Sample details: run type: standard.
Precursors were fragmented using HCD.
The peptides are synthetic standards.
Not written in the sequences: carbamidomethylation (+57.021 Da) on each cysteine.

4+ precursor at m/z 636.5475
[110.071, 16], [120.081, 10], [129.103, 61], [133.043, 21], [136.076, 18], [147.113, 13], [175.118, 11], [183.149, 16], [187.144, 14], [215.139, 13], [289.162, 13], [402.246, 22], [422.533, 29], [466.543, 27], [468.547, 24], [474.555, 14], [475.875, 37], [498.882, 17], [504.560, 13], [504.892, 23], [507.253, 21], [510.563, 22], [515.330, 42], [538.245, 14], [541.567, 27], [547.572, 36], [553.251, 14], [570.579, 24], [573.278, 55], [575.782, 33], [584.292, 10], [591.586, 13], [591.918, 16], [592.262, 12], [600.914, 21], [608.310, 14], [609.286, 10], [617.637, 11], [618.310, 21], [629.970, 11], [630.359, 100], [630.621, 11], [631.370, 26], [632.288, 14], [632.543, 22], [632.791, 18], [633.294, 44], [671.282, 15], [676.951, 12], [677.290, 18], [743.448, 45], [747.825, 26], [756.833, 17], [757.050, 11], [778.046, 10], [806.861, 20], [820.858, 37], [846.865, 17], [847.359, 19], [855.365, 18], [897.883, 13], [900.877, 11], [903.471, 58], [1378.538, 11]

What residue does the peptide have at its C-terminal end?
Arginine, symbol R.

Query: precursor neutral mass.
Subtract 1.00728 from the m/z and multiply the result by 4: 2542.161 Da.

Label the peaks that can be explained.
175.118	y1 +R
289.162	y2 +N
402.246	y3 +L
515.330	y4 +L
630.359	y5 +D
743.448	y6 +I
903.471	y7 +C
507.253	b8²⁺
575.782	b9²⁺ +H
633.294	b10²⁺ +D
422.533	b10³⁺
475.875	b11³⁺ +C
756.833	b12²⁺ +S
504.892	b12³⁺
820.858	b13²⁺ +Q
547.572	b13³⁺
900.877	b14²⁺ +C
600.914	b14³⁺
676.951	b16³⁺ +ID
747.825	b12-H2O²⁺
632.288	prec-NH3⁴⁺
110.071	immonium H
133.043	immonium C(cam)
632.543	prec-NH3⁴⁺ iso1
632.791	prec-NH3⁴⁺ iso2
677.290	b16³⁺ iso1

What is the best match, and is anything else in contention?
RPVRNCTEHDCSQCIDLLNR
P(correct): 0.99

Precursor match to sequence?
m/z calculated: 636.5470. Resulting error: +0.8 ppm.